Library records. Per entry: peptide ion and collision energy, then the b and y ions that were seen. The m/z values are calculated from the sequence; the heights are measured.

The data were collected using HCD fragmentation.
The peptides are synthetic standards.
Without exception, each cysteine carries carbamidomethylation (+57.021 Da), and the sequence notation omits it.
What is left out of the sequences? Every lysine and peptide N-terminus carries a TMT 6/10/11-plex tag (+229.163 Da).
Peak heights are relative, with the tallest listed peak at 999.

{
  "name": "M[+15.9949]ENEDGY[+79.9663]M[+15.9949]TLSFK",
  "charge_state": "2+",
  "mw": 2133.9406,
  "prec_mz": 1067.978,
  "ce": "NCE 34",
  "MZ": [376.276, 377.206, 506.248, 523.344, 610.376, 620.291, 723.460, 749.334, 824.508, 864.361, 921.382, 971.543, 1164.412, 1271.594, 1386.621],
  "rel_int": [999, 290, 210, 599, 889, 90, 330, 150, 180, 490, 60, 40, 40, 210, 30],
  "assignment": ["y1", "b1", "b2", "y2", "y3", "b3", "y4", "b4", "y5", "b5", "b6", "y6", "b7", "y8", "y9"]
}

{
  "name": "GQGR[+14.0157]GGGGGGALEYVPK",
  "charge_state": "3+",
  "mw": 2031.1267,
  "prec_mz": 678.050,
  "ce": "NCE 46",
  "MZ": [237.168, 287.192, 321.698, 376.276, 415.250, 464.252, 472.272, 473.328, 489.297, 492.762, 528.281, 572.397, 584.823, 642.388, 649.344, 730.876, 735.460, 984.517, 1055.554, 1168.638, 1297.681],
  "rel_int": [80, 60, 20, 410, 70, 20, 50, 999, 40, 170, 410, 50, 190, 10, 240, 10, 20, 20, 50, 20, 60],
  "assignment": ["y2²⁺", "b1", "b4²⁺", "y1", "b2", "b9²⁺", "b3", "y2", "y6²⁺", "b10²⁺", "b11²⁺", "y3", "b12²⁺", "b4", "b13²⁺", "b14²⁺", "y4", "b10", "b11", "b12", "b13"]
}

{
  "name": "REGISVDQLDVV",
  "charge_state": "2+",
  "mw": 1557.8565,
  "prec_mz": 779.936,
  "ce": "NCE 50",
  "MZ": [118.086, 217.155, 386.271, 436.264, 445.266, 493.777, 515.314, 557.806, 572.335, 573.324, 671.862, 685.419, 772.451, 871.520, 986.547, 987.536, 1114.605],
  "rel_int": [20, 40, 120, 100, 20, 999, 30, 70, 80, 30, 20, 60, 100, 50, 340, 90, 30],
  "assignment": ["y1", "y2", "b1", "b6²⁺", "y4", "b7²⁺", "b2", "b8²⁺", "b3", "y5", "b10²⁺", "b4", "b5", "b6", "b7", "y9", "b8"]
}

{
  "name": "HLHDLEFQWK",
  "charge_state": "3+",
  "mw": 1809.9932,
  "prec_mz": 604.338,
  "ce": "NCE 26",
  "MZ": [281.681, 309.190, 345.710, 366.703, 376.276, 419.245, 423.245, 480.313, 487.766, 561.301, 562.355, 617.372, 625.330, 666.351, 690.414, 718.370, 732.399, 837.482, 845.483, 966.525, 974.526, 1079.609, 1121.594, 1194.636, 1249.653],
  "rel_int": [20, 70, 20, 599, 470, 40, 300, 80, 999, 380, 759, 80, 420, 30, 290, 80, 80, 300, 50, 130, 120, 30, 70, 30, 20],
  "assignment": ["y2²⁺", "b3²⁺", "y3²⁺", "b4²⁺", "y1", "y4²⁺", "b5²⁺", "b2", "b6²⁺", "b7²⁺", "y2", "b3", "b8²⁺", "y8²⁺", "y3", "b9²⁺", "b4", "y4", "b5", "y5", "b6", "y6", "b7", "y7", "b8"]
}

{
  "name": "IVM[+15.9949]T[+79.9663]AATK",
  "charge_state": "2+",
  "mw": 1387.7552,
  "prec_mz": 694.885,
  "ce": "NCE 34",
  "MZ": [343.254, 376.276, 442.323, 477.323, 548.361, 589.358, 619.398, 1046.516],
  "rel_int": [999, 490, 759, 380, 350, 140, 939, 50],
  "assignment": ["b1", "y1", "b2", "y2", "y3", "b3", "y4", "y7"]
}

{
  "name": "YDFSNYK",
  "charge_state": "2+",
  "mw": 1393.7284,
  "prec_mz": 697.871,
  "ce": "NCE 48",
  "MZ": [376.276, 393.234, 508.260, 539.339, 653.382, 655.329, 740.414, 742.361, 856.404, 887.482, 1002.509, 1019.467],
  "rel_int": [340, 280, 999, 160, 60, 120, 60, 80, 80, 40, 10, 10],
  "assignment": ["y1", "b1", "b2", "y2", "y3", "b3", "y4", "b4", "b5", "y5", "y6", "b6"]
}

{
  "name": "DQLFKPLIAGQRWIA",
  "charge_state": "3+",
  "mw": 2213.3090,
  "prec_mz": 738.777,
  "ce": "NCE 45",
  "MZ": [203.139, 345.197, 389.218, 473.256, 545.319, 545.837, 586.340, 594.363, 650.905, 707.447, 730.399, 733.408, 742.966, 771.476, 801.437, 835.506, 914.521, 935.567, 1027.605, 1090.666, 1124.657],
  "rel_int": [50, 999, 40, 959, 110, 739, 639, 120, 360, 200, 130, 400, 100, 90, 220, 40, 170, 90, 80, 30, 440],
  "assignment": ["y2", "b1", "y3", "b2", "y4", "b5²⁺", "b3", "b6²⁺", "b7²⁺", "b8²⁺", "y6", "b4", "b9²⁺", "b10²⁺", "y7", "b11²⁺", "y8", "y14²⁺", "y9", "b5", "y10"]
}

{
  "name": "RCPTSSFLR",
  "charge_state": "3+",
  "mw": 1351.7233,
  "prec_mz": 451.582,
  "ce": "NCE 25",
  "MZ": [175.119, 193.639, 273.655, 288.203, 355.695, 372.705, 386.271, 404.222, 416.221, 435.271, 459.737, 484.237, 522.303, 533.271, 589.813, 609.336, 710.383, 807.436, 967.467, 1065.535],
  "rel_int": [759, 120, 579, 60, 20, 100, 50, 60, 70, 120, 240, 50, 270, 959, 999, 589, 130, 500, 50, 70],
  "assignment": ["y1", "b1²⁺", "b2²⁺", "y2", "y6²⁺", "b4²⁺", "b1", "y7²⁺", "b5²⁺", "y3", "b6²⁺", "y8²⁺", "y4", "b7²⁺", "b8²⁺", "y5", "y6", "y7", "y8", "b7"]
}